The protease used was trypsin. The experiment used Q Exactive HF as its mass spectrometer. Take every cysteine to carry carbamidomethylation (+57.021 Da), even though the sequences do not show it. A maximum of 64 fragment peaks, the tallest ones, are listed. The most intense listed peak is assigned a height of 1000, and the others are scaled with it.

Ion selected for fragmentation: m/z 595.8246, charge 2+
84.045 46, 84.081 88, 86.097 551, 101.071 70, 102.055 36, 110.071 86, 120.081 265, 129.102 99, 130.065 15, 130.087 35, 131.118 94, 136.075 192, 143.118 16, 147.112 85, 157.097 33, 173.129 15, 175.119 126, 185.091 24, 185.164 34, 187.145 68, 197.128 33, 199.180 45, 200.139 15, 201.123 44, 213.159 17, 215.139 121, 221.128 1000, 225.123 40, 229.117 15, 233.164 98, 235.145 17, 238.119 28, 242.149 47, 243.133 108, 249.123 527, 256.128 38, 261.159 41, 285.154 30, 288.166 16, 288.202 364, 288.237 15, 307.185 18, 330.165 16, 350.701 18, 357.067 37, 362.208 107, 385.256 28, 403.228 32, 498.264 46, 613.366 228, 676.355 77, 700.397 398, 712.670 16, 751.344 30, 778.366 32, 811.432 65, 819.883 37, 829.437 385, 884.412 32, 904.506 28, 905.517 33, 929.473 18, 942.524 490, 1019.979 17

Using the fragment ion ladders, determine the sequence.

The precursor is at m/z 595.8246, its charge is 2+, and its neutral mass is 1189.635 Da.

Here is the y series, read from the C-terminus and starting from water plus a proton (19.018):
y1 175.119: +156.101 = R
y2 288.202: +113.083 = L/I
y3 403.228: +115.026 = D
y5 613.366: +210.138 = a gap that could be L/I + P
y6 700.397: +87.031 = S
y7 829.437: +129.040 = E
y8 942.524: +113.087 = L/I
Last y ion to whole peptide (MH+): 248.12 = a gap that could be F + T

Stepping through the b ions from the N-terminus, beginning from a proton (1.007):
b2 249.123: +248.116 = a gap that could be F + T
b3 362.208: +113.085 = L/I

Sequence with mass gaps: <gap 248.116>LES<gap 210.138>DLR. Read L as L or I.

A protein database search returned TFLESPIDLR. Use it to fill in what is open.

Gap 248.116 -> TF (248.116)
Gap 210.138 -> PI (210.137)
The peptide's calculated mass is 1189.634 Da.

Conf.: secure, 99%
Interpreted peaks:
* 175.12 = y1
* 288.20 = y2
* 403.23 = y3
* 613.37 = y5
* 307.19 = y5++
* 700.40 = y6
* 350.70 = y6++
* 829.44 = y7
* 942.52 = y8
* 249.12 = b2
* 362.21 = b3
* 811.43 = y7-H2O
* 221.13 = a2
* 157.10 = int SP-CO
* 185.09 = int SP
* 201.12 = int ID-CO
* 215.14 = int LE-CO
* 225.12 = int LE-H2O
* 229.12 = int ID
* 233.16 = int FL-CO
* 243.13 = int LE
* 261.16 = int FL
* 330.17 = int LES
* 84.05 = imm E-H2O
* 86.10 = imm L/I
* 102.06 = imm E
* 120.08 = imm F